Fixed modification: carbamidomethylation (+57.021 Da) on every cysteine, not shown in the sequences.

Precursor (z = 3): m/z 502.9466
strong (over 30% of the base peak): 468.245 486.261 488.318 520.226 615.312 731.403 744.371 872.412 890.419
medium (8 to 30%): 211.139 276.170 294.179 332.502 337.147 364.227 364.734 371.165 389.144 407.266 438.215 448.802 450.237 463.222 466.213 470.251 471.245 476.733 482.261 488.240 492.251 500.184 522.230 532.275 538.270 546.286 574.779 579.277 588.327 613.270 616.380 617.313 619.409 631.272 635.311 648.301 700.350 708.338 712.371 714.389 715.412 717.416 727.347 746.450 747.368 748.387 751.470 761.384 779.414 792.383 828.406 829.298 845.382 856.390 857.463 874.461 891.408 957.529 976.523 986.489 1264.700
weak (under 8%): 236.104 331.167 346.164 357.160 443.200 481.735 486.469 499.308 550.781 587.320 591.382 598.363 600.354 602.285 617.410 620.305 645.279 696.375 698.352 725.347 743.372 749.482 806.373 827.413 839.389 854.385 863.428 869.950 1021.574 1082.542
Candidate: EIKDFEQIPLFK
Certainty: 85%
Modified residues: none
Chemical formula: C72H111N15O20
Monoisotopic mass: 1505.8130 Da
Mass error: +3.3 ppm
Matched intensity: 32%
Bonds covered: 5 of 11
Taxon: Flavobacterium johnsoniae
Residues the ladder does not order: E1-I2, K3-D4, F5-Q7, I8-P9, F11-K12
Ions assigned: b5-H2O 615.312; b7-H2O 872.412; b6-H2O 744.371; b4-H2O 468.245; b7 890.419; b4 486.261; y3 407.266; y2-H2O 276.170; y2 294.179; y10 1264.700; b8-NH3 986.489; y7-NH3 857.463; y8 1021.574; b9^2+ 550.781; y5 617.410; b9-H2O 1082.542

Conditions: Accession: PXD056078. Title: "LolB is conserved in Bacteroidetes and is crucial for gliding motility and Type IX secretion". Sample organism: Flavobacterium johnsoniae. Proteolytic enzyme: trypsin. Acquisition was done on timsTOF Pro.